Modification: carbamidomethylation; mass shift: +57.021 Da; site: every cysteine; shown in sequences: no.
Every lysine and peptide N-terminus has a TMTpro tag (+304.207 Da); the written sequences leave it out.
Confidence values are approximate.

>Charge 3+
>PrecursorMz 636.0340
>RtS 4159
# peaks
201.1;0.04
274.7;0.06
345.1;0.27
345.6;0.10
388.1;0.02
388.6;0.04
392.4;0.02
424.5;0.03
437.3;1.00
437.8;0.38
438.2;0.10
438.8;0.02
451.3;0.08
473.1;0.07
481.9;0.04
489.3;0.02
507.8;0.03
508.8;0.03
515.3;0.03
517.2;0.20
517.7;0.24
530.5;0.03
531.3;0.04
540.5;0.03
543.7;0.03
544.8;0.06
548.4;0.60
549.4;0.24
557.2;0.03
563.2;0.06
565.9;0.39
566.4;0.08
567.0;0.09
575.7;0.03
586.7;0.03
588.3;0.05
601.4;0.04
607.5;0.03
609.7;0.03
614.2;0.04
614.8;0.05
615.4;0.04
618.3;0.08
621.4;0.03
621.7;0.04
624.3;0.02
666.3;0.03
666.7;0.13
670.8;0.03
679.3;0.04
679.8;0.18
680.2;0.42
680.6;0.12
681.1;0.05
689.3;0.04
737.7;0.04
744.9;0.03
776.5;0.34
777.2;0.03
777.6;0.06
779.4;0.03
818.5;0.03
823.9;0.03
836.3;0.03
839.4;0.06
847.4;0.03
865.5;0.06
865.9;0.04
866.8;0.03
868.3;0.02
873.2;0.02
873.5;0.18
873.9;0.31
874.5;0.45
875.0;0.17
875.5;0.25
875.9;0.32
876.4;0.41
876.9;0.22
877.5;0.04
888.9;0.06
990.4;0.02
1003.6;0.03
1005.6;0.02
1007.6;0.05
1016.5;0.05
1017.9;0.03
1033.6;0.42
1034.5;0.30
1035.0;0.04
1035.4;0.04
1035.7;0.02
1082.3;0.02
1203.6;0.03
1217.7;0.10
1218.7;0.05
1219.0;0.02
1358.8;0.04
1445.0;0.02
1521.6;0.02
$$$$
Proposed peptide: RLDGTWPPMPK (confidence 0.99)
Modifications: only the fixed ones; Elemental formula: C75[13C]14H142N18[15N]4O21S; Backbone bonds with an ion: 6 of 10; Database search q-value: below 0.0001; Protein: Uncharacterized protein (KY5_6403c, A0A291QI82); Residues: 82-92; Measured neutral mass: 1905.080 Da
Peak assignments:
y1 +K: 451.3
y2 +P: 548.4
y2^2: 274.7
y4 +PM: 776.5
y5 +P: 873.5
y5^2: 437.3
y8 +GTW: 1217.7
y9^2 +D: 666.7
b3^2 +RLD: 345.1
b6 +GTW: 1033.6
b6^2: 517.7
b7^2 +P: 565.9
b9 +PM: 1358.8
b9^2: 680.2
y2+i: 549.4
b6+i: 1034.5
y8+i: 1218.7

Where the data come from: The sample was taken from Streptomyces formicae. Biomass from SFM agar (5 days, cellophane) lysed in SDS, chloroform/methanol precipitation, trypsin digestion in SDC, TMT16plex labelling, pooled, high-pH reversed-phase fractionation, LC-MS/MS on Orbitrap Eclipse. Sample conditions: material: whole-cell biomass; medium: SFM agar; time: 5 days growth. Enzyme used for proteolysis: trypsin. Fragment spectra were generated by CID and measured on Orbitrap Eclipse. Low-resolution MS/MS; allow 0.5 m/z on fragment masses.